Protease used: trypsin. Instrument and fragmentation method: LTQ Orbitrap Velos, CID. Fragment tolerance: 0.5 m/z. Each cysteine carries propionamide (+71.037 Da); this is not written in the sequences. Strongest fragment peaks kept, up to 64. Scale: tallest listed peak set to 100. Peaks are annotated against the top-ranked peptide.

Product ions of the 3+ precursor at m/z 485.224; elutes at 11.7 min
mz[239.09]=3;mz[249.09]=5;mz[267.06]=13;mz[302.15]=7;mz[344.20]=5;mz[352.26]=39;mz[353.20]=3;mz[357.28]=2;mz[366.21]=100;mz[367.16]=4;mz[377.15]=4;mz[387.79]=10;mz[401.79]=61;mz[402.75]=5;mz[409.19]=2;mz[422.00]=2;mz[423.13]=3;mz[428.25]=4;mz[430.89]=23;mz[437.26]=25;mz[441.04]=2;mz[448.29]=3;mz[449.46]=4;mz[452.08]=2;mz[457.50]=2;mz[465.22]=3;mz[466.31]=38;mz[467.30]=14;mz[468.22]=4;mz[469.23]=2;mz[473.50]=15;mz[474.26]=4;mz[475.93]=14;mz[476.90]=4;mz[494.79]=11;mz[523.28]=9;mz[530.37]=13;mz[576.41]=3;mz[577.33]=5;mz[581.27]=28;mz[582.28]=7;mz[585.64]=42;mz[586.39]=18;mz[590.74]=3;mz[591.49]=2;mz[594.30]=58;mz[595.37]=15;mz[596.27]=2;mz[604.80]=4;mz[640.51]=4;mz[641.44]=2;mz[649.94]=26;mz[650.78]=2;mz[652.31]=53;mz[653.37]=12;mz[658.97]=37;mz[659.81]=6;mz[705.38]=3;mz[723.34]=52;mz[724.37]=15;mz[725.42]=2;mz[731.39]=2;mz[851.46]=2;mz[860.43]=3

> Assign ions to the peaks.
409.19 is y3 +YAR | 581.27 is y5 +DG | 652.31 is y6 +A | 723.34 is y7 +A | 860.43 is y8 +H | 430.89 is y8 2+ | 530.37 is y11 2+ +GAA | 658.97 is y13 2+ +EQ | 267.06 is b2 +HE | 731.39 is b7 | 366.21 is b7 2+ | 401.79 is b8 2+ +A | 437.26 is b9 2+ +A | 494.79 is b10 2+ +D | 604.80 is b12 2+ +GY | 705.38 is y7-H2O | 649.94 is y13-H2O 2+ | 249.09 is b2-H2O | 377.15 is b3-H2O | 239.09 is a2 | 466.31 is y4 or y9 2+ | 523.28 is b5 or b11 2+ | 594.30 is b6 or y12 2+ | 582.28 is y5 isotope | 653.37 is y6 isotope | 724.37 is y7 isotope

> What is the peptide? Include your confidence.
1. HEQGAAHAADGYAR, very strong, 99%

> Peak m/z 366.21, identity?
m/z 366.21 = b7 2+; the first 7 residues (HEQGAAH), charge 2+.